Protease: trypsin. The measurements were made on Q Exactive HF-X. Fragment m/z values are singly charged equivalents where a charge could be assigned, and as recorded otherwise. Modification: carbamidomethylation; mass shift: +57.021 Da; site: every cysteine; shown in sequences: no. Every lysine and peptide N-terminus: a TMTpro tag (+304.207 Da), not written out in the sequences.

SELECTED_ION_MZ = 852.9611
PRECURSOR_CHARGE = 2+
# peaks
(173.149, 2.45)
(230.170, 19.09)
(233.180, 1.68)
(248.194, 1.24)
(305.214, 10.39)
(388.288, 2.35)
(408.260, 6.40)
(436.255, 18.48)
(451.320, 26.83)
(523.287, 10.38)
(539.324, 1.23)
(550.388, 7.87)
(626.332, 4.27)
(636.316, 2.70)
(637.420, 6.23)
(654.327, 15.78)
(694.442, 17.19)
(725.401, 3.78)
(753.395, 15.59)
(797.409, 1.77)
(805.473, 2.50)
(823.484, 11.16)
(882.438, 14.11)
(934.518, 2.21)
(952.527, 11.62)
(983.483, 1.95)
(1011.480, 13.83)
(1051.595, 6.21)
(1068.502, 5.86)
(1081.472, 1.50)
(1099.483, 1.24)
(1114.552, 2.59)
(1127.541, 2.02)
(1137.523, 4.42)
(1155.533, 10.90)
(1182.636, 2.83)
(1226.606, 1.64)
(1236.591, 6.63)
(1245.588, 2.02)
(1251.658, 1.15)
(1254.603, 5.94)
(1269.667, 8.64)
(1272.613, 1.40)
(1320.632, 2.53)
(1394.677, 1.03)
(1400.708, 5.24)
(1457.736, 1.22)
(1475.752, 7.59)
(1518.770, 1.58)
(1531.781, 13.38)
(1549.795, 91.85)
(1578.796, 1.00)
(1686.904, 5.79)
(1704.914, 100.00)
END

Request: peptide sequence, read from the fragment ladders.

The precursor at m/z 852.9611, charge 2+, has a neutral mass of 1703.908 Da.

Start at 19.018 (water plus a proton) and follow the y series from the C-terminus:
y1 451.320: +432.302 = K(+304.21)
y2 550.388: +99.068 = V
y3 637.420: +87.032 = S
y4 694.442: +57.022 = G
y5 823.484: +129.042 = E
y6 952.527: +129.043 = E
y7 1051.595: +99.068 = V
y8 1182.636: +131.041 = M
y9 1269.667: +87.031 = S
Remainder from the last y ion to MH+: 435.25 = M with the terminal +304.21

For the b series, read from the N-terminus and start from a proton (1.007):
b1 436.255: +435.248 = M with the terminal +304.21
b2 523.287: +87.032 = S
b3 654.327: +131.040 = M
b4 753.395: +99.068 = V
b5 882.438: +129.043 = E
b6 1011.480: +129.042 = E
b7 1068.502: +57.022 = G
b8 1155.533: +87.031 = S
b9 1254.603: +99.070 = V
Subtracting water and the last b ion from MH+: 432.30 = K(+304.21)

The peptide matched here is MSMVEEGSVK; its mass is calculated as 1703.908 Da.

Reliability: 99%
Fragment matches: 1704.91 precursor+, 451.32 y1+, 436.26 b1+, 694.44 y4+, 654.33 b3+, 753.40 b4+, 882.44 b5+, 1011.48 b6+, 952.53 y6+, 823.48 y5+, 1155.53 b8+, 305.21 whole tag, 523.29 b2+, 1269.67 y9+, 550.39 y2+, 1236.59 b9-H2O+, 408.26 a1+, 637.42 y3+, 1051.60 y7+, 1254.60 b9+, 1068.50 b7+, 1137.52 b8-H2O+, 626.33 a3+, 725.40 a4+, 1182.64 y8+, 636.32 b3-H2O+, 805.47 y5-H2O+, 934.52 y6-H2O+, 1127.54 a8+, 983.48 a6+, 1226.61 a9+, 1251.66 y9-H2O+